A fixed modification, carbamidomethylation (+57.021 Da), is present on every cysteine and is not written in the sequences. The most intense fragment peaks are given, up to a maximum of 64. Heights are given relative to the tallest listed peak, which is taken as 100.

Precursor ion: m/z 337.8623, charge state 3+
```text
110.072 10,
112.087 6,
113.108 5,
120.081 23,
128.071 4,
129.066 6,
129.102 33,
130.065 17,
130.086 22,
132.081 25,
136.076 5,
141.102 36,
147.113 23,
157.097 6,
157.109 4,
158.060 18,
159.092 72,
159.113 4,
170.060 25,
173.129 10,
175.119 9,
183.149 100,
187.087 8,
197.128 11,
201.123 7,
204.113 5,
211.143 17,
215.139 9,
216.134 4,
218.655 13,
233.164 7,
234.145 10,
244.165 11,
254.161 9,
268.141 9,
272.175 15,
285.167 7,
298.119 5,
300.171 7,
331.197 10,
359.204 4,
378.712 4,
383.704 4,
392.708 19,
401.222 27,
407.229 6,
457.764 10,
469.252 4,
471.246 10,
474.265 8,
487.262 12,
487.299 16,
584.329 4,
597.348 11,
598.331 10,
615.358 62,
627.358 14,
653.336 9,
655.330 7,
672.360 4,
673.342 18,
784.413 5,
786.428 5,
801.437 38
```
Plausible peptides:
1) PIWQRPSK [very high]
Calculated mass: 1010.5661 Da
Matched intensity: 59%
Backbone bonds with an ion: 7 of 7
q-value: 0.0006
Protein's organism: Homo sapiens
Measured neutral mass: 1010.565 Da
Annotated peaks: 112.087 -> immonium R-NH3 | 129.102 -> y1-H2O | 130.086 -> y1-NH3 | 147.113 -> y1 | 157.097 -> y3-H2O 2+ | 159.092 -> immonium W | 183.149 -> a2 | 211.143 -> b2 | 216.134 -> y2-H2O | 234.145 -> y2 | 254.161 -> internal-RP | 272.175 -> internal-IW-CO | 285.167 -> internal-QR | 300.171 -> internal-IW | 331.197 -> y3 | 392.708 -> y6-NH3 2+ | 401.222 -> y6 2+ | 457.764 -> y7 2+ | 469.252 -> internal-QRPS | 471.246 -> internal-WQR | 487.299 -> y4 | 584.329 -> internal-IWQR | 597.348 -> y5-H2O | 598.331 -> y5-NH3 | 615.358 -> y5 | 784.413 -> y6-NH3 | 801.437 -> y6

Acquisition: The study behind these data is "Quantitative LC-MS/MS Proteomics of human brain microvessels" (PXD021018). Sample from Homo sapiens. Sample details: material: brain microvessels; extract: tryptic peptides (FASP). Proteins were digested with trypsin. Which instrument and fragmentation? Q Exactive HF and HCD.